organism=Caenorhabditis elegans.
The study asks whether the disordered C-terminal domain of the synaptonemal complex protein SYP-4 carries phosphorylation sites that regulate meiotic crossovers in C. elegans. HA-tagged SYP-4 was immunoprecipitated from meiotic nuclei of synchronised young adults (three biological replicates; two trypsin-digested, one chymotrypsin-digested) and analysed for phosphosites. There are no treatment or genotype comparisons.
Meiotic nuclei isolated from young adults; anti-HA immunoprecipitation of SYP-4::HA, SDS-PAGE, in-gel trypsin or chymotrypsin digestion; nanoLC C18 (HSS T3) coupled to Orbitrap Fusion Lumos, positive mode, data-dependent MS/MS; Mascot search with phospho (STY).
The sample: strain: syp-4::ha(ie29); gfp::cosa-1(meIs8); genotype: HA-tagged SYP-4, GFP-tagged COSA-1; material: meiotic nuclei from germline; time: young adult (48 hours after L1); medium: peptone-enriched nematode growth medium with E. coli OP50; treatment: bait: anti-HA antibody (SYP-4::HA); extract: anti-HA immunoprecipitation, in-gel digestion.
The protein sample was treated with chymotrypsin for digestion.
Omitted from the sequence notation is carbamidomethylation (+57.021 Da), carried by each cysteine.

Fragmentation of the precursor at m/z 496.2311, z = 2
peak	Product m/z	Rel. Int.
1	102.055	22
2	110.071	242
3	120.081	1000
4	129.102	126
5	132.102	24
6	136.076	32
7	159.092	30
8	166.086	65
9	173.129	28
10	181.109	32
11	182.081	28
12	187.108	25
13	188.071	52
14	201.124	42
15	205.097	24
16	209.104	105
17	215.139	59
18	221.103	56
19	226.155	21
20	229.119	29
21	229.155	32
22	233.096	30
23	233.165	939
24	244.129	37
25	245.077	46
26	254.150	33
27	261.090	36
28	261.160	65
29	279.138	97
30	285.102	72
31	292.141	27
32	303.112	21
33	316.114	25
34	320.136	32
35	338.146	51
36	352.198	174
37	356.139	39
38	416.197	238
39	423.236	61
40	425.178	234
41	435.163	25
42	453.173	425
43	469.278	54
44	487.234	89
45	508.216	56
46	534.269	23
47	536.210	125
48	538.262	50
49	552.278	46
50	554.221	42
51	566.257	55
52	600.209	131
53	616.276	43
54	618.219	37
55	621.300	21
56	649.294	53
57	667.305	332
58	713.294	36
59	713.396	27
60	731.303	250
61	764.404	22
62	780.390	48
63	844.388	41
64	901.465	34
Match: FIDEAHM(+15.99)L, very strong
Modifications: oxidation on M7
Formula: C44H66N10O14S
Calculated monoisotopic mass: 990.4481 Da
Explained intensity: 74%
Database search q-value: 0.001
Source protein: RuvB-like 2 (ruvb-2, Q9GZH2)
Protein positions: 293-300
Taxon: Caenorhabditis elegans
Observed mass: 990.448 Da
Marked peaks: y1 = 132.102, y2 = 279.138, y3 = 416.197, y4 = 487.234, y5 = 616.276, y6 = 731.303, y7 = 844.388, b2 = 261.160, y2-CH4SO = 215.139, y3-CH4SO = 352.198, y4-CH4SO = 423.236, y5-CH4SO = 552.278, y6-CH4SO = 667.305, y6-H2O = 713.294, y7-CH4SO = 780.390, a2 = 233.165, int AH-CO = 181.109, int ID-CO = 201.124, int AH = 209.104, int ID = 229.119, int DE = 245.077, int HM(+15.99) = 285.102, int DEA = 316.114, int EAH-H2O = 320.136, int EAH = 338.146, int AHM(+15.99) = 356.139, int DEAH = 453.173, imm. E = 102.055, imm. H = 110.071, imm. F = 120.081